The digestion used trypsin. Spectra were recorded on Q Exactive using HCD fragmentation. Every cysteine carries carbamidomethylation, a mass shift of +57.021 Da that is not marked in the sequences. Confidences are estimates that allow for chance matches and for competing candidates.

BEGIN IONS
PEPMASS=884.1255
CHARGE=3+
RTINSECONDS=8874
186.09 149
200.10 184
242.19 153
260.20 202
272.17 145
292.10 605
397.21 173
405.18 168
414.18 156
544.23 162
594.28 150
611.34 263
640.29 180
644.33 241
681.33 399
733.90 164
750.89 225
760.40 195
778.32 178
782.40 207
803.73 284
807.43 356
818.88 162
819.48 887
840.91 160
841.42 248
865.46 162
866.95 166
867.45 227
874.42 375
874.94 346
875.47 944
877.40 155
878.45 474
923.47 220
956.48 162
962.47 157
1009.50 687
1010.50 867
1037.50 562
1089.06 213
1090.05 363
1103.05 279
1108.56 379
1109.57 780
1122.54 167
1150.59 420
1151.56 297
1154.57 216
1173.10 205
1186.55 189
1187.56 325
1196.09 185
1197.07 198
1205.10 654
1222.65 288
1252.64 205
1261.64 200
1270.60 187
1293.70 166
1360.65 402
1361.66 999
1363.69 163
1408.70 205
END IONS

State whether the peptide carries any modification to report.
Nope.

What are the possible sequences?
KITEGVVKDEYTHLNYGQEWLK (99%)

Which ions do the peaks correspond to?
mz,ion
242.19,b2
260.20,y2
611.34,b6-NH3
644.33,y10^2
750.89,b13^2
760.40,y6
803.73,y20^3
807.43,b14^2
840.91,y13^2
841.42,y21^3
878.45,precursor-NH3^3
923.47,y7
962.47,y15^2
1037.50,y8
1090.05,y18^2
1103.05,b19^2
1150.59,y9
1154.57,y19^2
1187.56,b20-NH3^2
1196.09,b20^2
1205.10,y20^2
1252.64,b21^2
1261.64,y21^2
1363.69,b12